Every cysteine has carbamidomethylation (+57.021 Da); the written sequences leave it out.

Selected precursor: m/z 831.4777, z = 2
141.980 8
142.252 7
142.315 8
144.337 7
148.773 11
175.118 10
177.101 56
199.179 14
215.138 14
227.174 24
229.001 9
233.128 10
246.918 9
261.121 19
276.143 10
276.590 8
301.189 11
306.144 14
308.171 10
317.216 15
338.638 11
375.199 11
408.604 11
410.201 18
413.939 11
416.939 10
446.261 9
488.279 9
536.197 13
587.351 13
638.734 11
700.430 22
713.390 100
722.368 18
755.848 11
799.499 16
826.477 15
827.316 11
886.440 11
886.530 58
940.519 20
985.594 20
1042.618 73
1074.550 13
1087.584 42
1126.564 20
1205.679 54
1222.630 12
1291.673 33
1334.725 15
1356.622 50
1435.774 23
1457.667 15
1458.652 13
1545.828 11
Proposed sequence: LLTEYGVSVLVLEAR
Conf.: almost certain, 99%
Not ruled out: n/a
Mods: none
Calculated mass: 1660.9400 Da
Precursor error: +0.5 ppm
Backbone bonds with an ion: 12 of 14
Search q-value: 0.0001
Source protein: Amine oxidase [flavin-containing] A (MAOA, P21397)
Neutral mass: 1660.941 Da
Fragment ions: [(175.118, "y1"), (199.179, "a2"), (227.174, "b2"), (375.199, "y3"), (488.279, "y4"), (587.351, "y5"), (700.430, "y6"), (799.499, "y7"), (886.530, "y8"), (985.594, "y9"), (1042.618, "y10"), (1205.679, "y11"), (1334.725, "y12"), (1435.774, "y13")]

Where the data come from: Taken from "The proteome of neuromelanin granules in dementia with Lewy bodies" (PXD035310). Material from Homo sapiens was analysed. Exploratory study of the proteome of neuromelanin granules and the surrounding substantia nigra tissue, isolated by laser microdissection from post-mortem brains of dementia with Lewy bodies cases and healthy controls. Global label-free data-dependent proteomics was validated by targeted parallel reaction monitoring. The proteins were cleaved with trypsin. Data were collected with HCD fragmentation on Orbitrap Fusion Lumos.